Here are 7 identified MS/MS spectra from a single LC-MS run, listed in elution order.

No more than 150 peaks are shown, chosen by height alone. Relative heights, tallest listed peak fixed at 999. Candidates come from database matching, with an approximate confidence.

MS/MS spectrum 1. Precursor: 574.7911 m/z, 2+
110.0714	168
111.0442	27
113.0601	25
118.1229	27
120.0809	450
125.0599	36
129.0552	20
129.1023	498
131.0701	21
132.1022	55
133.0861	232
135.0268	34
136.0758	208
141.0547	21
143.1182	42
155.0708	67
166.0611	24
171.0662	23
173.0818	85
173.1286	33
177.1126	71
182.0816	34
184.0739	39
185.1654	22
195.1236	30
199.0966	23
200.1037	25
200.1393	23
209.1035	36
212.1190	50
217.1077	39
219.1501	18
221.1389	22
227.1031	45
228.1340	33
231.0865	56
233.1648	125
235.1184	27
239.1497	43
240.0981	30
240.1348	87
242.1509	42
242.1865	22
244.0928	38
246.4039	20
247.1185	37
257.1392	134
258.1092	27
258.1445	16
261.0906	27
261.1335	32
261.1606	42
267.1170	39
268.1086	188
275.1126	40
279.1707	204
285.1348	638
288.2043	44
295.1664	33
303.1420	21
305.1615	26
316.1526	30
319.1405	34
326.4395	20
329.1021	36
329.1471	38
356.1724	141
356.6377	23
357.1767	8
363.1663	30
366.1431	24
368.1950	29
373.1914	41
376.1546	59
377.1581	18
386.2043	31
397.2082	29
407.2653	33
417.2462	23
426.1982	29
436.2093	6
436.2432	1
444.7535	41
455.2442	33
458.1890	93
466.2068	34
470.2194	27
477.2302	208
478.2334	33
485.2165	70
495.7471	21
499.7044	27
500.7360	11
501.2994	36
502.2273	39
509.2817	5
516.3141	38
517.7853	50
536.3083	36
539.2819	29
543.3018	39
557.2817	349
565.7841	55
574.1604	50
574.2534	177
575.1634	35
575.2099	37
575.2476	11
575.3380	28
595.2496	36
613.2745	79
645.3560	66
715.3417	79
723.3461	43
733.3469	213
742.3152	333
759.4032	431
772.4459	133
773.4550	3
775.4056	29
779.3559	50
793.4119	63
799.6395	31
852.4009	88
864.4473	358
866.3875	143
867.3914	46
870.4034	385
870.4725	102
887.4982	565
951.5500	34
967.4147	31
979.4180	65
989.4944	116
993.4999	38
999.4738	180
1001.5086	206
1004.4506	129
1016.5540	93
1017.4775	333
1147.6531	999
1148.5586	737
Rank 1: FHAEQEKFL (confidence 0.99)
Share of listed intensity explained: 33% | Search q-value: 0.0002 | Precursor neutral mass: 1147.568 Da
Peak assignments: 110.0714 imm H; 120.0809 imm F; 132.1022 y1; 257.1392 a2; 258.1445 a2 isotope; 261.1606 y2-H2O; 279.1707 y2; 285.1348 b2; 329.1471 int AEQ; 356.1724 b3; 357.1767 b3 isotope; 368.1950 int QEK-H2O; 386.2043 int QEK; 397.2082 y6++; 407.2653 y3; 458.1890 int AEQE; 466.2068 int HAEQ; 485.2165 b4; 536.3083 y4; 565.7841 p-H2O++; 613.2745 b5; 742.3152 b6; 775.4056 y6-H2O; 793.4119 y6; 852.4009 b7-H2O; 864.4473 y7; 870.4034 b7; 999.4738 b8-H2O; 1001.5086 y8; 1017.4775 b8

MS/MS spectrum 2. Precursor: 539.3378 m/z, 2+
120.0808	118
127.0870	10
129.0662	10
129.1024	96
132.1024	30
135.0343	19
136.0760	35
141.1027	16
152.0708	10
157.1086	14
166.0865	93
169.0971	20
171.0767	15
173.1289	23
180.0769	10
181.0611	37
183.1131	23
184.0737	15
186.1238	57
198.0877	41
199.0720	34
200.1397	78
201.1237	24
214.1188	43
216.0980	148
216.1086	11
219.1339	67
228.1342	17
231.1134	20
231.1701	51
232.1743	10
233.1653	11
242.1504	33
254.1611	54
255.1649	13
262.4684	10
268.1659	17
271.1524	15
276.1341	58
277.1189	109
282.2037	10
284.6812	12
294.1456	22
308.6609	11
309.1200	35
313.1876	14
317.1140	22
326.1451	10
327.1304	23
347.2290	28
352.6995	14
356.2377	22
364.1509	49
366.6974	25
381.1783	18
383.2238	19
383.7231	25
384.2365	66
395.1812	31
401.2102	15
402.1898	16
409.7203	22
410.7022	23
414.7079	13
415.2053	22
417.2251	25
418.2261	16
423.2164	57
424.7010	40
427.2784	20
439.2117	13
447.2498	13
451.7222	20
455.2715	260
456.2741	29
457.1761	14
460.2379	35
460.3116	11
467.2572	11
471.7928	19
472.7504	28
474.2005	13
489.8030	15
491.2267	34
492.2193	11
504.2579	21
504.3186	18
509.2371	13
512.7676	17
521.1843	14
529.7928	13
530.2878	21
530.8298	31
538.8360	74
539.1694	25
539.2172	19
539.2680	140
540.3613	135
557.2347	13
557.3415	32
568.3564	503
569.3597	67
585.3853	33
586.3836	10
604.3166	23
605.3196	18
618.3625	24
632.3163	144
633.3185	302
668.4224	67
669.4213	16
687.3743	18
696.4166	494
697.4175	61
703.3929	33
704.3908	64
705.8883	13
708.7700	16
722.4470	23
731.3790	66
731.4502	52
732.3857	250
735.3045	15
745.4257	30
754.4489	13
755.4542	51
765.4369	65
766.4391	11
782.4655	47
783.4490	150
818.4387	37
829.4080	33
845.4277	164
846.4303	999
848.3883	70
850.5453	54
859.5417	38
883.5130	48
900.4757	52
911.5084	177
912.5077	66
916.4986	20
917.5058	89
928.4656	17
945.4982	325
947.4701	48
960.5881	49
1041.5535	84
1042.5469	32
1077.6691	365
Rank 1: NLKVYIKTV (confidence 0.90)
Share of listed intensity explained: 10% | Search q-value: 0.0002 | Taxon: Homo sapiens | Precursor neutral mass: 1076.661 Da
Peak assignments: 136.0760 imm Y; 200.1397 a2; 201.1237 y2-H2O; 219.1339 y2; 228.1342 b2; 347.2290 y3; 460.3116 y4; 471.7928 b8-H2O++; 530.8298 p-NH3++; 618.3625 b5; 722.4470 y6; 731.4502 b6; 850.5453 y7; 859.5417 b7; 960.5881 b8; 1077.6691 p
Likely co-fragmented peptide: RPYSQVNVL [z=2] - 132.1024 y1; 231.1701 y2; 254.1611 b2; 417.2251 b3; 504.2579 b4; 632.3163 b5; 845.4277 b7

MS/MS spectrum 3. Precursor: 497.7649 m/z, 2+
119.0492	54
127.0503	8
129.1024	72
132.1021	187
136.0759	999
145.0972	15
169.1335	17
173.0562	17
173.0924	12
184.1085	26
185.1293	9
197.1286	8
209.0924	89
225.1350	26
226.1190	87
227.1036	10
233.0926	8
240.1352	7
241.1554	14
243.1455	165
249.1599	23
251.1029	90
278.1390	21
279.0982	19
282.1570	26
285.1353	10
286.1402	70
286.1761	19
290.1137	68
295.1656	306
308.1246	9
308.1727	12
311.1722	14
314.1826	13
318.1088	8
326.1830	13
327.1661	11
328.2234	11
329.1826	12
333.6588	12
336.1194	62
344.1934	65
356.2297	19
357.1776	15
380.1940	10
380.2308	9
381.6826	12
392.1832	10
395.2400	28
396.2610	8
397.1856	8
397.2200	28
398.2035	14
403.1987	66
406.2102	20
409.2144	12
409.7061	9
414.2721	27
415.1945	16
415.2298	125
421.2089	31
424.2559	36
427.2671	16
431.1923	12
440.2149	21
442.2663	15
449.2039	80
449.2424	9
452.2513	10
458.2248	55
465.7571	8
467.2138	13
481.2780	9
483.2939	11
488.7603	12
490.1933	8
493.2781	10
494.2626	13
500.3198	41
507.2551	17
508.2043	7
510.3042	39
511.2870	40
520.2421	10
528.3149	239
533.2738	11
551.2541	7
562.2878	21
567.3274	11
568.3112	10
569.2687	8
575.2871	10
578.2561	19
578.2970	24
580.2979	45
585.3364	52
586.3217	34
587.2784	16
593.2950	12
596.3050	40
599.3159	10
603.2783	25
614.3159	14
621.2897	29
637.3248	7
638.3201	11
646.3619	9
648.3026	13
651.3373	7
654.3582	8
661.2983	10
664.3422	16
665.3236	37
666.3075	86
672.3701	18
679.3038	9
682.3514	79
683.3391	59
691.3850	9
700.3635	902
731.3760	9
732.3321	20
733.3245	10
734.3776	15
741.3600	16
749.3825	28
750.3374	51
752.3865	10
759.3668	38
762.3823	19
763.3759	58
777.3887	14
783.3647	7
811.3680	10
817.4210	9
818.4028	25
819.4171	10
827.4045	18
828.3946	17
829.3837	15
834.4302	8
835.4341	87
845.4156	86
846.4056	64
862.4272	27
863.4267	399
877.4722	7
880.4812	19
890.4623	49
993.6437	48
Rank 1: NKTAIGDYL (confidence 0.99)
Share of listed intensity explained: 70% | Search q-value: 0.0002 | Precursor neutral mass: 993.515 Da
Peak assignments: 132.1021 y1; 136.0759 imm Y; 145.0972 int TA-CO; 173.0562 int GD; 173.0924 int TA; 185.1293 int AI; 225.1350 b2-H2O; 226.1190 b2-NH3; 243.1455 b2; 251.1029 int DY-CO; 279.0982 int DY; 286.1402 int IGD; 286.1761 int TAI; 295.1656 y2; 326.1830 b3-H2O; 327.1661 b3-NH3; 336.1194 int GDY; 344.1934 b3; 357.1776 int AIGD; 392.1832 y3-H2O; 397.2200 b4-H2O; 398.2035 b4-NH3; 414.2721 int KTAI; 415.2298 b4; 449.2039 y4-H2O; 467.2138 y4; 488.7603 p-H2O++; 500.3198 a5; 510.3042 b5-H2O; 511.2870 b5-NH3; 528.3149 b5; 562.2878 y5-H2O; 567.3274 b6-H2O; 568.3112 b6-NH3; 580.2979 y5; 585.3364 b6; 651.3373 y6; 672.3701 a7; 682.3514 b7-H2O; 683.3391 b7-NH3; 700.3635 b7; 734.3776 y7-H2O; 752.3865 y7; 835.4341 a8; 845.4156 b8-H2O; 846.4056 b8-NH3; 863.4267 b8; 880.4812 y8

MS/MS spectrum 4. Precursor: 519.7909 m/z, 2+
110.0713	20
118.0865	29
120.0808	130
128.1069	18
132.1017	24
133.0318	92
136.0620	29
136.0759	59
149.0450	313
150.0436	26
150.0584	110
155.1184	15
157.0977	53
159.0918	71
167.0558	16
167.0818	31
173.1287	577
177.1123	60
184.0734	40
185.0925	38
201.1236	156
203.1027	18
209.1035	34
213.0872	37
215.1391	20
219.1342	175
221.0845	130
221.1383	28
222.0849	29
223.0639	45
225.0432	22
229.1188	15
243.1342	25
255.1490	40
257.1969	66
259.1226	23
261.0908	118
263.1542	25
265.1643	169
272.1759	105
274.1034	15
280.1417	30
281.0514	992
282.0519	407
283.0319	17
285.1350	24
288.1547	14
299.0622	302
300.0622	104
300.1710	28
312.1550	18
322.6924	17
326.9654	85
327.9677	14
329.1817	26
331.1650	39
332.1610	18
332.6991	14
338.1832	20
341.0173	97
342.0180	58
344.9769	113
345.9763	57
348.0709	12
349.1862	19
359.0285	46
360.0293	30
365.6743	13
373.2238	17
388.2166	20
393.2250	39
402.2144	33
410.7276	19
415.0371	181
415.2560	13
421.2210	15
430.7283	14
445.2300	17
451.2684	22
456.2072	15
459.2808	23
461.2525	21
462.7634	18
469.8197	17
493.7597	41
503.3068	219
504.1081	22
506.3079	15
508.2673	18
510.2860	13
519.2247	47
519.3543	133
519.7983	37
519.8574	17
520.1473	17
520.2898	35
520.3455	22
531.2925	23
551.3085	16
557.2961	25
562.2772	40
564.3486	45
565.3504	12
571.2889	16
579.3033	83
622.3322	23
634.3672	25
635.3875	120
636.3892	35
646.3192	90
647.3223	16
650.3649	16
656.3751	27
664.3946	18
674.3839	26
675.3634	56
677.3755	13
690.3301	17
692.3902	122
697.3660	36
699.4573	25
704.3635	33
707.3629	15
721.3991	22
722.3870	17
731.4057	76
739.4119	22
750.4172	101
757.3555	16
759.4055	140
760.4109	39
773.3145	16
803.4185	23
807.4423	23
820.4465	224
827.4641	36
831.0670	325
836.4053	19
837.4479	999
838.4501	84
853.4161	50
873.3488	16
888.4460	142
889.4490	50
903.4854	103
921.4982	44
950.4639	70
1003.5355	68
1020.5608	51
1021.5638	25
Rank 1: WLAHAIQTV (confidence 0.99)
Share of listed intensity explained: 14% | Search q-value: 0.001 | Taxon: Homo sapiens | Precursor neutral mass: 1037.567 Da
Peak assignments: 110.0713 imm H; 118.0865 y1; 159.0918 imm W; 201.1236 y2-H2O; 219.1342 y2; 272.1759 a2; 300.1710 b2; 329.1817 y3-H2O; 402.2144 b7-NH3++; 410.7276 b7++; 461.2525 b8++; 508.2673 b4; 551.3085 a5; 579.3033 b5; 650.3649 y6-H2O; 664.3946 a6; 674.3839 b6-H2O; 692.3902 b6; 721.3991 y7-H2O; 722.3870 y7-NH3; 739.4119 y7; 803.4185 b7-NH3; 820.4465 b7; 903.4854 b8-H2O; 921.4982 b8

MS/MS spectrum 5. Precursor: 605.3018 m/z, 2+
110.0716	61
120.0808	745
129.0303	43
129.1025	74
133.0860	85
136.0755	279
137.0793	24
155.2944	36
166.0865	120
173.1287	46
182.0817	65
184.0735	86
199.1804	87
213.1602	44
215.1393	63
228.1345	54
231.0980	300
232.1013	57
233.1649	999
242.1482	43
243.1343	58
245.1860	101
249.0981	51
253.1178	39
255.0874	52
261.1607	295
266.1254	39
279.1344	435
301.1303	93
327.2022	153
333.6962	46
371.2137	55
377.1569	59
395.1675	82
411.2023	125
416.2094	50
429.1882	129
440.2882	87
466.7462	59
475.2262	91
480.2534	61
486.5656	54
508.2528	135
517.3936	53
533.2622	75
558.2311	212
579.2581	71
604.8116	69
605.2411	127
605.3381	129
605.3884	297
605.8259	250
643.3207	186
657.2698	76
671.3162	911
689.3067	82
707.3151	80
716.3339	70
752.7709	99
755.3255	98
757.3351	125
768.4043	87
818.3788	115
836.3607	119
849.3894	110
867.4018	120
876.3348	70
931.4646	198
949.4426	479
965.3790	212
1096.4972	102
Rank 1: LFLEQHYPY (confidence 0.99)
Share of listed intensity explained: 48% | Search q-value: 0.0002 | Taxon: Homo sapiens | Precursor neutral mass: 1208.589 Da
Peak assignments: 110.0716 imm H; 120.0808 imm F; 136.0755 imm Y; 137.0793 imm Y isotope; 182.0817 y1; 215.1393 int LE-CO; 233.1649 a2; 243.1343 int LE; 261.1607 b2; 266.1254 int QH; 279.1344 y2; 301.1303 int HY; 377.1569 int EQH-H2O; 395.1675 int EQH; 429.1882 int QHY; 475.2262 y7++; 508.2528 int LEQH; 558.2311 int EQHY; 579.2581 y4; 707.3151 y5; 768.4043 b6; 836.3607 y6; 931.4646 b7; 949.4426 y7

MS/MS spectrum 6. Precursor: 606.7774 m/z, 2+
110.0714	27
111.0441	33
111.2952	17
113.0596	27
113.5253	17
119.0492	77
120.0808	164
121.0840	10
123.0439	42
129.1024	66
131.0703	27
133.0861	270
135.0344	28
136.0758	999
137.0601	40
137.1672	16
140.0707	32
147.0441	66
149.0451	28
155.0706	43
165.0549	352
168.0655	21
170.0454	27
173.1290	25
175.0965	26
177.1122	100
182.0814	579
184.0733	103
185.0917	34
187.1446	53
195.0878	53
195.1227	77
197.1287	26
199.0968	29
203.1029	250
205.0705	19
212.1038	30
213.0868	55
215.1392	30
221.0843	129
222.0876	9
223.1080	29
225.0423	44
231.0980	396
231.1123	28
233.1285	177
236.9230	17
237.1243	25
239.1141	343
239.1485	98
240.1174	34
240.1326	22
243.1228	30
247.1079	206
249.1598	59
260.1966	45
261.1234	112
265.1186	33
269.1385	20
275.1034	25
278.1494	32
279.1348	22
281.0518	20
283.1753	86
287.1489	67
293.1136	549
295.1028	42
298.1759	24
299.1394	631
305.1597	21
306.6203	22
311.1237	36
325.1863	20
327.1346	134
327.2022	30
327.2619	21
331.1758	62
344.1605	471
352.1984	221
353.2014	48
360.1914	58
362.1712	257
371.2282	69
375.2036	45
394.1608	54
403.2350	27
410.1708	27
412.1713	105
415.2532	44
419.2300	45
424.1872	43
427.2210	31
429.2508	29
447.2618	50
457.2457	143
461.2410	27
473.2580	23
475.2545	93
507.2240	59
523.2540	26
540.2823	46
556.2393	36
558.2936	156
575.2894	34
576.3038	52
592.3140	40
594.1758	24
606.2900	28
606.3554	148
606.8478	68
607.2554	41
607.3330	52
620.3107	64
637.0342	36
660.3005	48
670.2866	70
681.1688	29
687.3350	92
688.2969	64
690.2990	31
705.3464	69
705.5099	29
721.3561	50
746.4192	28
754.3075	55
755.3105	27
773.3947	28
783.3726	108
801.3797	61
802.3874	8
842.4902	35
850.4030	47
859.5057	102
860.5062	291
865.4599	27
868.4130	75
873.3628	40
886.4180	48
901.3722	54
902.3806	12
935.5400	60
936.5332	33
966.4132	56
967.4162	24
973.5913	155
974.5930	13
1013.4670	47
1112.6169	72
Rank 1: YYPYTITEY (confidence 0.99)
Share of listed intensity explained: 37% | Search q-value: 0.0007 | Taxon: Homo sapiens | Precursor neutral mass: 1211.540 Da
Peak assignments: 136.0758 imm Y; 182.0814 y1; 293.1136 y2-H2O; 299.1394 a2; 311.1237 y2; 327.1346 b2; 344.1605 int PYT-H2O; 362.1712 int PYT; 394.1608 y3-H2O; 412.1713 y3; 424.1872 b3; 475.2545 int PYTI; 576.3038 int PYTIT; 660.3005 a5; 670.2866 b5-H2O; 688.2969 b5; 705.3464 int PYTITE; 783.3726 b6-H2O; 801.3797 b6; 802.3874 b6 isotope; 868.4130 y7-H2O; 886.4180 y7; 1013.4670 b8-H2O

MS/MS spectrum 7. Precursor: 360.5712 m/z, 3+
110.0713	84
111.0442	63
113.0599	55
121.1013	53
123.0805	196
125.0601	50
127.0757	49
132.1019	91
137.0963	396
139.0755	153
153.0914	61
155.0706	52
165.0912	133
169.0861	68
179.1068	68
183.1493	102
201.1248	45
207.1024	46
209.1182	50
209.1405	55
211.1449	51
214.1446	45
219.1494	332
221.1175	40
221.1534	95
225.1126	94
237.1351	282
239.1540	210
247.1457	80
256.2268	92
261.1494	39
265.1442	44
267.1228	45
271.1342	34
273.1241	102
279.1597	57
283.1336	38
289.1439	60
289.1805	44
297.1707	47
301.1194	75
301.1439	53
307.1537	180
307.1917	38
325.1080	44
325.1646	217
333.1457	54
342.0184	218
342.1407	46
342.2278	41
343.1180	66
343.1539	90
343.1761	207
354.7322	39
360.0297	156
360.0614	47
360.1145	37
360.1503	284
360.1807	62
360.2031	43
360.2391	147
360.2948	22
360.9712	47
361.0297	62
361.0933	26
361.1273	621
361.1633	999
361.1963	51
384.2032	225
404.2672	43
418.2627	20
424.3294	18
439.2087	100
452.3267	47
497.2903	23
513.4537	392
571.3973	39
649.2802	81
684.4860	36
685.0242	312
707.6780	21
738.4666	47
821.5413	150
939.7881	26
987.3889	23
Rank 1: VHFIKPLLL (confidence 0.90)
Share of listed intensity explained: 8% | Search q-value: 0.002 | Taxon: Homo sapiens | Precursor neutral mass: 1078.692 Da
Peak assignments: 110.0713 imm H; 132.1019 y1; 209.1405 a2; 237.1351 b2; 384.2032 b3; 418.2627 b7++; 497.2903 b4

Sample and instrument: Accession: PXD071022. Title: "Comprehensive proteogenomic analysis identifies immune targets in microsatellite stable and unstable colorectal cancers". The sample under study is from Homo sapiens. Sample conditions: material: primary tumor tissue (colon); clinical group: colorectal adenocarcinoma; extract: HLA class I peptides (W6/32 immunoprecipitation). No enzymatic digestion preceded the measurement of these peptides. MS used: Orbitrap Ascend.